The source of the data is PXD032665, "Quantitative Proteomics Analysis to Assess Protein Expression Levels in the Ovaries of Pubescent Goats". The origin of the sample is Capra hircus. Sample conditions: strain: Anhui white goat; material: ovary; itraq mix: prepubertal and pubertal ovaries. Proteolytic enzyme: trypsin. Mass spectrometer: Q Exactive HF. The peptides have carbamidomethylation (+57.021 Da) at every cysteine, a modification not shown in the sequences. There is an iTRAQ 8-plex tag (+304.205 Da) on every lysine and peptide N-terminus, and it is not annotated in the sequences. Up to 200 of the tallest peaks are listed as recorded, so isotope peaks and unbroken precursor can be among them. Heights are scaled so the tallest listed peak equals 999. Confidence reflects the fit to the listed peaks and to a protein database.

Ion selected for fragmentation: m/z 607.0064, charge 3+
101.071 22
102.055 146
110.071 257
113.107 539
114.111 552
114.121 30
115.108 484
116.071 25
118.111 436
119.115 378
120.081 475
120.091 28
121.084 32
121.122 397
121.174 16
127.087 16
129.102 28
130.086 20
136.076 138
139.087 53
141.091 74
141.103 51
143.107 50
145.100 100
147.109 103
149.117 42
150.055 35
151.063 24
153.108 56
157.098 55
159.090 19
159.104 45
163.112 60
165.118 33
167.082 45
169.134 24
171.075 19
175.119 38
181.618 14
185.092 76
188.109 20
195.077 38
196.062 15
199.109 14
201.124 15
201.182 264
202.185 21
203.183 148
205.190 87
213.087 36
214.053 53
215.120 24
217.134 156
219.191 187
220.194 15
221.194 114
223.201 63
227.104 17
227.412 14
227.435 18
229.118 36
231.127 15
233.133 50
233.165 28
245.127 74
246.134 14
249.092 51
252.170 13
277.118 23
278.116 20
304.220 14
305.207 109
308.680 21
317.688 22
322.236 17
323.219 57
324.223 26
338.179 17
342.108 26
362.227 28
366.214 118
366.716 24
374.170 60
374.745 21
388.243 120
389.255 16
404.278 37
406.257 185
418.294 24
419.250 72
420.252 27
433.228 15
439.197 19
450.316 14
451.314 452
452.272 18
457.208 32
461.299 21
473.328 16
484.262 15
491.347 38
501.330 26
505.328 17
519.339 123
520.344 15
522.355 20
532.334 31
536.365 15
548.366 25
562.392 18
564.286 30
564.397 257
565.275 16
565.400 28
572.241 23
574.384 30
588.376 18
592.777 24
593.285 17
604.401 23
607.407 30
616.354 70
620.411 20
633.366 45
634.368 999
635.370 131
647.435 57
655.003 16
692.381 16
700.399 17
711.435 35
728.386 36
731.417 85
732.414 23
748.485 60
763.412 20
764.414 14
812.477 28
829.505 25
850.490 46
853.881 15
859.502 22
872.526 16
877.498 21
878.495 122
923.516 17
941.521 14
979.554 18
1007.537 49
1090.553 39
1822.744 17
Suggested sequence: TLDPFETM[+15.9949]LK (99%)
Modified residues: oxidation on M8; Chemical formula: C68[13C]14H135N17[15N]2O24S; Theoretical neutral mass: 1818.0058 Da; Cleavages seen: 9 of 9; Neutral mass: 1817.997 Da; Residues the ladder does not order: none
Ion assignments: 634.368 = b3+, 114.111 = reporter ion, 113.107 = reporter ion, 115.108 = reporter ion, 451.314 = y1+, 118.111 = reporter ion, 121.122 = reporter ion, 119.115 = reporter ion, 564.397 = y2+, 406.257 = b1+, 102.055 = imm E, 635.370 = b3+ isotope, 519.339 = b2+, 878.495 = b5+, 731.417 = b4+, 616.354 = b3-H2O+, 748.485 = y4-CH4SO+, 374.170 = int(PFE), 647.435 = y3-CH4SO+, 1007.537 = b6+, 850.490 = a5+, 1090.553 = b7-H2O+, 491.347 = a2+, 711.435 = y3+, 114.121 = reporter ion, 812.477 = y4+, 565.400 = y2+ isotope, 501.330 = b2-H2O+, 732.414 = b4+ isotope, 923.516 = y5-H2O+, 520.344 = b2+ isotope, 941.521 = y5+